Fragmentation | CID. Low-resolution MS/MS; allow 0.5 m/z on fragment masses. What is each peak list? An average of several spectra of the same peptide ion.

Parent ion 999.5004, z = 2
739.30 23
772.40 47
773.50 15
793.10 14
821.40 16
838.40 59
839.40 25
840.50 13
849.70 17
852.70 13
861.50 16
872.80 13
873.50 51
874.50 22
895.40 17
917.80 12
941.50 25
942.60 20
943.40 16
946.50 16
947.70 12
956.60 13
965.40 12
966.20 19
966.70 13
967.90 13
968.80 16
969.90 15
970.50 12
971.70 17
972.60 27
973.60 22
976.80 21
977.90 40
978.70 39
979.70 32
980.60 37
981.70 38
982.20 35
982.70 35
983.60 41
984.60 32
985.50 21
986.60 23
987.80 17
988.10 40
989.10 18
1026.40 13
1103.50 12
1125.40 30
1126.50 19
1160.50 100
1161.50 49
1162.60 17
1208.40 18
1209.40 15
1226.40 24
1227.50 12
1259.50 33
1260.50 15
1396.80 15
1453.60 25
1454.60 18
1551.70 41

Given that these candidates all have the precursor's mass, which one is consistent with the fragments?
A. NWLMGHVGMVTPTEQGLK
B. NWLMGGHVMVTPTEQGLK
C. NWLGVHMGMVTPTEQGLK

Chosen: A (NWLMGHVGMVTPTEQGLK). Count the b and y ions that match: 17 for A, 13 for B and 13 for C.

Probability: 99%
What each peak is:
739.30	b6
772.40	y7
773.50	y7 M+1
793.10	y15^2
821.40	b7-17
838.40	b7
839.40	b7 M+1
873.50	y8
874.50	y8 M+1
895.40	b8
972.60	y9
1026.40	b9
1103.50	y10
1125.40	b10
1126.50	b10 M+1
1160.50	y11
1161.50	y11 M+1
1226.40	b11
1227.50	b11 M+1
1259.50	y12
1260.50	y12 M+1
1396.80	y13
1453.60	y14
1454.60	y14 M+1